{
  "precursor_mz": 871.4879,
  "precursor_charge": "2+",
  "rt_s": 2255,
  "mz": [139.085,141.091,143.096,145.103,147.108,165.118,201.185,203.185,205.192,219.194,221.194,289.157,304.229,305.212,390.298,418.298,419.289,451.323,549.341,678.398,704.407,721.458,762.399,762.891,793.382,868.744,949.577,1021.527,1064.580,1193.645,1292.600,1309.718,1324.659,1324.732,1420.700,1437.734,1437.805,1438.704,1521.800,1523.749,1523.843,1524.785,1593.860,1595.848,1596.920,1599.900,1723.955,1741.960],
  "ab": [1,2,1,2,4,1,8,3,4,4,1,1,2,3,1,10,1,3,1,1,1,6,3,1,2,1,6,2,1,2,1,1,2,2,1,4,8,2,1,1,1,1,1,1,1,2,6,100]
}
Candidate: (itraq8)-LMEDLDRNK(itraq8)
Confidence: 0.99
Elemental formula: C60[13C]14H128N20[15N]2O23S
Mass error: -2.4 ppm
Matched intensity: 17%
Bonds covered: 6 of 8
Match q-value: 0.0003
Protein match: Protein S100-A6 (S100A6, P06703)
Measured neutral mass: 1740.961 Da
Assignments: 418.298 b1, 721.458 y3, 949.577 y5, 305.212 cleaved tag, 451.323 y1, 1324.659 y8, 1021.527 b6, 1193.645 y7, 549.341 b2, 1064.580 y6, 390.298 a1

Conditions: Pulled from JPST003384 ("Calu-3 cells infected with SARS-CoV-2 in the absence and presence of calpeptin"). Source organism: Homo sapiens. Conditions of this sample: strain: Calu-3; material: cells. Enzymatic digestion was performed using trypsin. Measured on TripleTOF 5600.